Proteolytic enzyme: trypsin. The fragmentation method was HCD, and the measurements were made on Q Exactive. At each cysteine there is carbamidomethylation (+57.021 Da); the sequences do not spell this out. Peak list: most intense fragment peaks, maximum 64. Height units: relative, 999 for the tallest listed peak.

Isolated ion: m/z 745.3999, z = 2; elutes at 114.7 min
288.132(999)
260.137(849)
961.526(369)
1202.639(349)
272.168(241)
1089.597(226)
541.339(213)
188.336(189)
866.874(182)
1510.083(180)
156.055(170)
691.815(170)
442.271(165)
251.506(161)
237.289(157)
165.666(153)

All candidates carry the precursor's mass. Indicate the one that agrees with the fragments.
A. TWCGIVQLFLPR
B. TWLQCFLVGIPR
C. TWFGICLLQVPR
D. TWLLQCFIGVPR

Candidate B. Count of matched b and y ions: 2 for A, 6 for B, 2 for C and 4 for D.

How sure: 99%
Explained peaks:
m/z 272.168: y2
m/z 442.271: y4
m/z 541.339: y5
m/z 961.526: y8
m/z 1089.597: y9
m/z 1202.639: y10
m/z 288.132: b2
m/z 260.137: a2